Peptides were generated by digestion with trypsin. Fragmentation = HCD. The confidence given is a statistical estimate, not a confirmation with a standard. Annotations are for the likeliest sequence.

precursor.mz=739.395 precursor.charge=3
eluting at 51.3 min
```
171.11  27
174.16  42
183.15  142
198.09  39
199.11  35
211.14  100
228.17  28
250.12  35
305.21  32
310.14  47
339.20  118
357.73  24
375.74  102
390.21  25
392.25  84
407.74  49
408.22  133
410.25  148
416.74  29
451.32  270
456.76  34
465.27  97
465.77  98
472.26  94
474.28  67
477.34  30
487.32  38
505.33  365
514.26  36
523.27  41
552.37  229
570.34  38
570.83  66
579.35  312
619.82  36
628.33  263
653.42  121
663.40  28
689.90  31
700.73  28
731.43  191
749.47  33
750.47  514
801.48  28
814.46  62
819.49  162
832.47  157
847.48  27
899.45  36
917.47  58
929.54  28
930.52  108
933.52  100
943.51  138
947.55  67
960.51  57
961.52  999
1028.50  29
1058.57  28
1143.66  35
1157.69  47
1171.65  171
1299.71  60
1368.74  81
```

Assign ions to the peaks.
[(451.32, "y1 +K(+304.21)"), (552.37, "y2 +T"), (653.42, "y3 +T"), (750.47, "y4 +P"), (375.74, "y4^2+"), (917.47, "y5 +S(+79.97)"), (523.27, "y6^2+ +Q"), (628.33, "y8^2+ +PL"), (392.25, "b1 +(+304.21)-S"), (505.33, "b2 +L"), (731.43, "b4 +PE"), (832.47, "b5 +T"), (961.52, "b6 +E"), (1058.57, "b7 +P"), (1171.65, "b8 +L"), (1299.71, "b9 +Q"), (819.49, "y5-98"), (899.45, "y5-18"), (410.25, "y5-98^2+"), (947.55, "y6-98"), (1028.50, "y6-17"), (474.28, "y6-98^2+"), (514.26, "y6-18^2+"), (1157.69, "y8-98"), (579.35, "y8-98^2+"), (619.82, "y8-17^2+"), (487.32, "b2-18"), (814.46, "b5-18"), (943.51, "b6-18"), (1368.74, "b10-98"), (477.34, "a2"), (933.52, "a6"), (1143.66, "a8"), (171.11, "internal-PT-28"), (183.15, "internal-LP-28"), (199.11, "internal-PT"), (211.14, "internal-LP"), (339.20, "internal-PLQ"), (305.21, "cleaved tag")]

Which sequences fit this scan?
(+304.21)-SLPETEPLQS(+79.97)PTTK(+304.21), almost certain, 99%

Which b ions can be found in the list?
b1, b2, b4, b5, b6, b7, b8 and b9.

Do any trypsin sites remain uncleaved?
No, none.

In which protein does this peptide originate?
Rap1 GTPase-activating protein 1 (Rap1gap, A2ALS5), residues 65 to 78.

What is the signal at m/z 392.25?
At m/z 392.25 the ion is b1, which denotes the first residue (S), charge 1+.